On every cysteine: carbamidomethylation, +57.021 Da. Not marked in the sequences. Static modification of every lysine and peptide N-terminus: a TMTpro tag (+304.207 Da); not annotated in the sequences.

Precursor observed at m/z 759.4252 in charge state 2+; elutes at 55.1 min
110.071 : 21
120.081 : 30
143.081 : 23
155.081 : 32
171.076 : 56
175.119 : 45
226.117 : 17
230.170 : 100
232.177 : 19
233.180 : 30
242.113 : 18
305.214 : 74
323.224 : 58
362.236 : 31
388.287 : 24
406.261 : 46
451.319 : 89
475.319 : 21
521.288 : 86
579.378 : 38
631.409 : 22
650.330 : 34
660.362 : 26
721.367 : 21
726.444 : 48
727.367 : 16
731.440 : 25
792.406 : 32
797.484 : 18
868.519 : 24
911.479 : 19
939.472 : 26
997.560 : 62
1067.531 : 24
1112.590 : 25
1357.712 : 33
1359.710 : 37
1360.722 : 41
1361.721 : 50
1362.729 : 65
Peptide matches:
- TDEAAFQK [99%]
Elemental formula: C55[13C]14H110N12[15N]4O21
Share of listed intensity explained: 48%
Bond coverage: 7 of 7
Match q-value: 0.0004
Annotation:
- 120.081: immonium F
- 143.081: int AA
- 305.214: intact tag
- 406.261: b_1
- 451.319: y_1
- 521.288: b_2
- 579.378: y_2
- 650.330: b_3
- 721.367: b_4
- 726.444: y_3
- 792.406: b_5
- 797.484: y_4
- 868.519: y_5
- 911.479: a_6
- 939.472: b_6
- 997.560: y_6
- 1067.531: b_7
- 1112.590: y_7

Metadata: Organism of origin: Homo sapiens. The digesting enzyme was trypsin. Which instrument and fragmentation? Orbitrap Exploris 480 and HCD.